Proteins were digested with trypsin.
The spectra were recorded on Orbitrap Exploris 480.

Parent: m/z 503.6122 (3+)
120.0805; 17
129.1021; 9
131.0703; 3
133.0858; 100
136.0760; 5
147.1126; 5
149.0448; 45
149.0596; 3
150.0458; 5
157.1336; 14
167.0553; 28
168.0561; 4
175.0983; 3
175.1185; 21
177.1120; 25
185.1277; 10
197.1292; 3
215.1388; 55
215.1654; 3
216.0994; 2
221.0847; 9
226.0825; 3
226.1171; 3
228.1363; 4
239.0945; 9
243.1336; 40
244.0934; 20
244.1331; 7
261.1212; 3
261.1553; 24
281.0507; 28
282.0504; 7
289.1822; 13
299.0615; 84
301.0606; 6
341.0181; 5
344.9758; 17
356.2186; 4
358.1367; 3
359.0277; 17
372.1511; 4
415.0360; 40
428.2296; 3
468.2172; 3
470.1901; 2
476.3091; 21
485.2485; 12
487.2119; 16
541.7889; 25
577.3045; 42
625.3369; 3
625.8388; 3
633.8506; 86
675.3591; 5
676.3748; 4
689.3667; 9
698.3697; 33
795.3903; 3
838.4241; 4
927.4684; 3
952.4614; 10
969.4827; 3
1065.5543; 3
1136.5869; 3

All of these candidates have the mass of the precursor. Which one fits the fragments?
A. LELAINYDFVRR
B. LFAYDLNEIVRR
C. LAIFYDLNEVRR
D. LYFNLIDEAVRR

Result: A, LELAINYDFVRR. Matched b and y ions by option: 11 for A, 3 for B, 3 for C and 2 for D.

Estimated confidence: 99%
Fragment ions: 120.0805: Imm-F, 136.0760: Imm-Y, 175.1185: y1, 215.1388: a2, 243.1336: b2, 289.1822: y4 2+, 356.2186: b3, 428.2296: y6 2+, 485.2485: y7 2+, 541.7889: y8 2+, 577.3045: y9 2+, 625.3369: y10-NH3 2+, 625.8388: y10-NH3 2+ M+1, 633.8506: y10 2+, 675.3591: y5-NH3, 689.3667: y11-H2O 2+, 698.3697: y11 2+, 838.4241: y6-NH3, 952.4614: y7-NH3, 969.4827: y7, 1065.5543: y8-NH3, 1136.5869: y9-NH3